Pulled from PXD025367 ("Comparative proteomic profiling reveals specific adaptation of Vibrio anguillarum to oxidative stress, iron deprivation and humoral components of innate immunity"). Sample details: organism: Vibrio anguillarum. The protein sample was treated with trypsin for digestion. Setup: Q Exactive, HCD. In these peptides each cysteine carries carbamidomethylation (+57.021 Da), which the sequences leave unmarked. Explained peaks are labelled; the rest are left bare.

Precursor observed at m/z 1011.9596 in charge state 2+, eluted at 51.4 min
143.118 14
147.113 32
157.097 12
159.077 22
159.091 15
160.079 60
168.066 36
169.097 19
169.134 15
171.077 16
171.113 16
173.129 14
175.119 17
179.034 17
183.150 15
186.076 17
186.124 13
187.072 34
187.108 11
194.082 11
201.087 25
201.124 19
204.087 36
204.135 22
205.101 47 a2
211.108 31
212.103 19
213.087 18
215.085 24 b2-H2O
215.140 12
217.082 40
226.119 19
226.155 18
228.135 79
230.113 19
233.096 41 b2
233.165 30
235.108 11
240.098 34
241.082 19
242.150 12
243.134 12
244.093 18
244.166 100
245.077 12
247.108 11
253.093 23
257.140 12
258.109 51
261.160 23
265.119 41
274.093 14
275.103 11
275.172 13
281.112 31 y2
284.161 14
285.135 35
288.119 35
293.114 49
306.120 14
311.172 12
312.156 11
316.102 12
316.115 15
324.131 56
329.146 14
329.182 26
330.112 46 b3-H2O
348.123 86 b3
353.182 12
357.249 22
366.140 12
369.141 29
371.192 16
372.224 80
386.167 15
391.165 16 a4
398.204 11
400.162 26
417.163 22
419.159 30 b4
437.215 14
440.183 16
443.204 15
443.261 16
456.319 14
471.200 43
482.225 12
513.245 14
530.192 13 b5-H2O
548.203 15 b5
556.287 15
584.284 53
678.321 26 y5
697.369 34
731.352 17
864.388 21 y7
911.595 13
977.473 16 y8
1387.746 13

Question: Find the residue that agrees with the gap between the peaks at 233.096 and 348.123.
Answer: The peaks are 115.027 apart, matching aspartate (D) with residue mass 115.027.

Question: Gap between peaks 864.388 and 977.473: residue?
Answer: Measured gap 113.085 versus residue mass 113.084: a match to leucine or isoleucine (L/I).

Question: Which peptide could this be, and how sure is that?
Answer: {"MTDAEQEQLIADHFLFD": 0.99}

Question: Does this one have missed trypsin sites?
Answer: Zero missed sites.

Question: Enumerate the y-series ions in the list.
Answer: y2, y5, y7 and y8.

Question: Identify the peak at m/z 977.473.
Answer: m/z 977.473: y8, the last 8 residues (IADHFLFD), charge 1+.